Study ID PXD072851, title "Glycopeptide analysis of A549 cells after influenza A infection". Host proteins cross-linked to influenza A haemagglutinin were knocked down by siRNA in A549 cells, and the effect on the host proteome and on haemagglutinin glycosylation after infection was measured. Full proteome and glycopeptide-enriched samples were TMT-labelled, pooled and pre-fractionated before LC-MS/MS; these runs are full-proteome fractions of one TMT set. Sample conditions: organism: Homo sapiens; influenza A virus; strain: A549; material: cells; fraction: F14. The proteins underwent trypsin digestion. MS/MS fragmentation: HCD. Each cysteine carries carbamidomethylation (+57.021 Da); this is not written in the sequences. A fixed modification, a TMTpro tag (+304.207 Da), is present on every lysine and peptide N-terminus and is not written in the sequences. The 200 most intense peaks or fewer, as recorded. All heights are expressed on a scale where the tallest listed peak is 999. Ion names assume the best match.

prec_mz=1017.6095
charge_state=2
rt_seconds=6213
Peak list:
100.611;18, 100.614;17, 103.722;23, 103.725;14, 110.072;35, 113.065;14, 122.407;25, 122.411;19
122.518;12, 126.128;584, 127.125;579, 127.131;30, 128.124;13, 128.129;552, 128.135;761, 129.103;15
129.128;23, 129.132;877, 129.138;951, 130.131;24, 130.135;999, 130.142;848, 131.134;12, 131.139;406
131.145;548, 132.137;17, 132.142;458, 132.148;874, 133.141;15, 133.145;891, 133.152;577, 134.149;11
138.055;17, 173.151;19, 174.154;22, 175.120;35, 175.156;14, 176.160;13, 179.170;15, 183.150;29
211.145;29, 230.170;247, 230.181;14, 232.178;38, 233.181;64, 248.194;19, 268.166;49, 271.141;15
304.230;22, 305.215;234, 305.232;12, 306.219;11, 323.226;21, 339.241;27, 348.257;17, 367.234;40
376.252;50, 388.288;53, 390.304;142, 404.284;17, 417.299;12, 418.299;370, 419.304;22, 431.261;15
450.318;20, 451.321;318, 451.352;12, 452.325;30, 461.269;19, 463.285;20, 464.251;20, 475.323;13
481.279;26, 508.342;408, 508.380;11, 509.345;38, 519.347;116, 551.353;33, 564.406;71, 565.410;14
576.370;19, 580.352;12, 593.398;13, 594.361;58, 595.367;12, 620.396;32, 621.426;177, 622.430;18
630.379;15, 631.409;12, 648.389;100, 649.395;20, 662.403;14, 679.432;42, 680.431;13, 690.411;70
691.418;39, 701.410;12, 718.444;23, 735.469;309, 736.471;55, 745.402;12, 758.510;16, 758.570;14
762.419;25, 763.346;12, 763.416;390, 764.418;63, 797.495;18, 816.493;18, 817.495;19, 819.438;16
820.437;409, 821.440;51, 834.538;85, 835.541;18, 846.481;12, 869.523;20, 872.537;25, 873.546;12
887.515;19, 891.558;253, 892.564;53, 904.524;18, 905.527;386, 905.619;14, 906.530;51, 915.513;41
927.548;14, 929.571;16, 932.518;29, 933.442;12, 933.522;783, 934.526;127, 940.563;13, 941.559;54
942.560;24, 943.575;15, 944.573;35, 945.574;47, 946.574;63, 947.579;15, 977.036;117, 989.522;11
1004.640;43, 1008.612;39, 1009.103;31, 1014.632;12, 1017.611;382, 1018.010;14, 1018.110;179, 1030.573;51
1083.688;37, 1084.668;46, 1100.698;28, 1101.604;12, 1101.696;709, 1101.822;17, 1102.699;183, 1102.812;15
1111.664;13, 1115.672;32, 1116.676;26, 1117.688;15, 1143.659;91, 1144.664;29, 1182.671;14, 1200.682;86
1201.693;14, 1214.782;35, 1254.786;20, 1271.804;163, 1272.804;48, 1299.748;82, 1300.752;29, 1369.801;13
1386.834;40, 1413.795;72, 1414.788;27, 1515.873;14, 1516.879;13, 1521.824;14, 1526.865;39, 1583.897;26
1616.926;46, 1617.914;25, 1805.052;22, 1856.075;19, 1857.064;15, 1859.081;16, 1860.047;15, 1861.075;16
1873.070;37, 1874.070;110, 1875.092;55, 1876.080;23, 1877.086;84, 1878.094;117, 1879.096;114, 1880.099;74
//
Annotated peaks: reporter at 126.128, reporter at 127.125, reporter at 127.131, reporter at 128.124, reporter at 128.129, reporter at 128.135, reporter at 129.128, reporter at 129.132, reporter at 129.138, reporter at 130.131, reporter at 130.135, reporter at 130.142, reporter at 131.134, reporter at 131.139, reporter at 131.145, reporter at 132.137, reporter at 132.142, reporter at 132.148, reporter at 133.141, reporter at 133.145, reporter at 133.152, reporter at 134.149, internal LP-CO at 183.150, internal LP at 211.145, internal GLP at 268.166, internal GVN at 271.141, whole tag at 305.215, whole tag isotope at 306.219, internal PLGV at 367.234, a1+ at 390.304, b1+ at 418.299, b1+ isotope at 419.304, y1+ at 451.321, y1+ isotope at 452.325, internal PLGVN at 481.279, y2+ at 508.342, y2+ isotope at 509.345, b2+ at 519.347, y8++ at 551.353, internal PLGVNL at 594.361, internal PLGVNL isotope at 595.367, a3+ at 620.396, y3+ at 621.426, y3+ isotope at 622.430, b3-H2O+ at 630.379, b3+ at 648.389, b3+ isotope at 649.395, y4-NH3+ at 718.444, y4+ at 735.469, y4+ isotope at 736.471, b4-H2O+ at 745.402, b4+ at 763.416, b4+ isotope at 764.418, b5+ at 820.437, b5+ isotope at 821.440, y5+ at 834.538, y5+ isotope at 835.541, y6+ at 891.558, y6+ isotope at 892.564, a6+ at 905.527, a6+ isotope at 906.530, b6-H2O+ at 915.513, b6+ at 933.522, b6+ isotope at 934.526, y7+ at 1004.640, prec-H2O++ at 1008.612, prec++ at 1017.611, prec++ isotope at 1018.110, b7+ at 1030.573, y8-NH3+ at 1084.668, y8+ at 1101.696, y8+ isotope at 1102.699, b8+ at 1143.659, b8+ isotope at 1144.664, b9-H2O+ at 1182.671, b9+ at 1200.682, b9+ isotope at 1201.693, y9+ at 1214.782, y10-NH3+ at 1254.786, y10+ at 1271.804, y10+ isotope at 1272.804, b10+ at 1299.748, b10+ isotope at 1300.752, y11-NH3+ at 1369.801, y11+ at 1386.834, b11+ at 1413.795, b11+ isotope at 1414.788, y12+ at 1515.873, y12+ isotope at 1516.879, b12+ at 1526.865, b13+ at 1583.897, y13+ at 1616.926
Proposed peptide: LTEDGLPLGVNLGK (near certain)
Modified residues: only the fixed ones
Theoretical neutral mass: 2033.2018 Da
Intensity explained: 85%
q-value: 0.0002
Neutral mass: 2033.204 Da
Stretches of unproven order: none